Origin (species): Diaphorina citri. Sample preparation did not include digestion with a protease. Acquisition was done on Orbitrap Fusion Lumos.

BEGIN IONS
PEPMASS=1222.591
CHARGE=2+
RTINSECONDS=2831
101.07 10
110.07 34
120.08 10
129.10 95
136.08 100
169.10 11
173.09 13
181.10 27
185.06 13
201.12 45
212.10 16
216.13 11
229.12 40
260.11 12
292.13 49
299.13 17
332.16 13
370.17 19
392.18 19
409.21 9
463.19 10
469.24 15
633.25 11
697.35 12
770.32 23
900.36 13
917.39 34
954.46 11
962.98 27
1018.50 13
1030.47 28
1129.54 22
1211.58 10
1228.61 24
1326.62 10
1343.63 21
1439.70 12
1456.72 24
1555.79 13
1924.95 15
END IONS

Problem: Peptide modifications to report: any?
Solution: No, nothing to report.

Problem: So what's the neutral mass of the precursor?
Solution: In daltons, 2443.167, from (m/z − 1.00728) × 2.

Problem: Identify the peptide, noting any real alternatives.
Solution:
* DIYQPNSAVLDVVIFHRDDNN [99%]

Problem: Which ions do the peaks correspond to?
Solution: {"imm. Y": 136.08, "internal YQ": 292.13, "a_2": 201.12, "b_2": 229.12, "imm. H": 110.07, "y_7": 917.39, "y_8": 1030.47, "y_17++": 962.98, "y_12": 1456.72, "y_10": 1228.61, "y_6": 770.32, "y_9": 1129.54, "y_11": 1343.63, "b_3": 392.18, "internal PNSA": 370.17, "internal PNS": 299.13, "internal PN": 212.10, "internal PNSAV": 469.24, "y_17": 1924.95, "y_18-NH3++": 1018.50, "y_13": 1555.79, "y_7-NH3": 900.36, "y_12-NH3": 1439.70, "y_17-NH3++": 954.46, "imm. F": 120.08, "y_10-NH3": 1211.58, "y_11-NH3": 1326.62, "imm. Q": 101.07}

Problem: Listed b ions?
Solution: b2 and b3.

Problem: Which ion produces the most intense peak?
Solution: The peak at m/z 136.08 is imm. Y: the immonium ion of tyrosine.

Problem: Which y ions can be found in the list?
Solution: y6, y7, y8, y9, y10, y11, y12, y13 and y17.

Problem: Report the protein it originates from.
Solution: Allergen Cr-PI (LOC103514781, A0A1S4EI64), residues 994 to 1014.